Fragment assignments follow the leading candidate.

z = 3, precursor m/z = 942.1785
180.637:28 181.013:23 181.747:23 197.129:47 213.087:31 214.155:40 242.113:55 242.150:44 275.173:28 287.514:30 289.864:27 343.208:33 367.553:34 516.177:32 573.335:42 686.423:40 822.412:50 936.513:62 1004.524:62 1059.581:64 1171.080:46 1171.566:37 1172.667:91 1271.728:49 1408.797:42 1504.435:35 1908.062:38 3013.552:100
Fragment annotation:
y5 573.335
y6 +L 686.423
y10 1059.581
y11 +I 1172.667
y12 +V 1271.728
y13 +H 1408.797
b2 +QL 242.150
b19-NH3²⁺ 1004.524
a2 214.155
precursor-NH3³⁺ 936.513
Match: QLETQDGFGLTLLHVIASTNLPLSTR (confidence 0.90)
Mods: none
Precursor error: +0.2 ppm
Cleavages seen: 7 of 25
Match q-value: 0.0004
Species: Saccharomyces cerevisiae
Measured neutral mass: 2823.514 Da
Residues the ladder does not order: Q1-L2, E3-L13, A17-N20, P22-R26

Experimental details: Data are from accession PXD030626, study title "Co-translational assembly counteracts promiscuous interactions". Biological source: Saccharomyces cerevisiae. Recorded for this sample: material: affinity pull-down eluate. Digestion protease: trypsin. The data come from Orbitrap Fusion Lumos. The software merged each recognised isotope cluster into one peak at charge 1.